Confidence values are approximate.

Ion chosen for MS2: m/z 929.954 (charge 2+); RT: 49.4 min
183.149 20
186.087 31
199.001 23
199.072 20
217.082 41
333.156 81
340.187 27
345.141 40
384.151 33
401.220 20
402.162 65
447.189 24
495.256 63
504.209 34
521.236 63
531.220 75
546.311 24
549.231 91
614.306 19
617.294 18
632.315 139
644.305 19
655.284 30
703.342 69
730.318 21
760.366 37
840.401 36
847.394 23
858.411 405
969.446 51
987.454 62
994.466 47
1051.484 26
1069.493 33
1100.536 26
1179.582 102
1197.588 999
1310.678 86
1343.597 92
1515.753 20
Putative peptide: SEQGFIPLEPEHGSFGK
Assignment confidence: high, 99%
Mods: none | Formula: C84H123N21O27 | Monoisotopic mass: 1857.8897 Da | Matched intensity: 85% | Backbone bonds with an ion: 10 of 16 | From protein: META domain-containing protein (FUT82_14240, A0A0B7GWS9) | Protein positions: 54-70 | Measured neutral mass: 1857.893 Da | Residues whose order the peaks leave open: S1-E2, P10-E11, G13-K17
Ion assignments:
183.149 20 unknown
186.087 31 int(QG)
199.001 23 unknown
199.072 20 b2-H2O
217.082 41 b2
333.156 81 int(QGF)
340.187 27 int(PLE)
345.141 40 b3
384.151 33 b4-H2O
401.220 20 unknown
402.162 65 b4
447.189 24 unknown
495.256 63 y5
504.209 34 unknown
521.236 63 a5
531.220 75 b5-H2O
546.311 24 unknown
549.231 91 b5
614.306 19 y6-H2O
617.294 18 unknown
632.315 139 y6
644.305 19 b6-H2O
655.284 30 int(PEHGSF)
703.342 69 int(PLEPEH)
730.318 21 unknown
760.366 37 unknown
840.401 36 y8-H2O
847.394 23 unknown
858.411 405 y8
969.446 51 y9-H2O
987.454 62 y9
994.466 47 unknown
1051.484 26 unknown
1069.493 33 unknown
1100.536 26 y10
1179.582 102 y11-H2O
1197.588 999 y11
1310.678 86 y12
1343.597 92 unknown
1515.753 20 unknown

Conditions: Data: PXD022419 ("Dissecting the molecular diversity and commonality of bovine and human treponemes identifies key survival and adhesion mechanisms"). The sample: organism: Treponema phagedenis; material: cell pellet. Digest: trypsin. The instrument in this experiment was Q Exactive.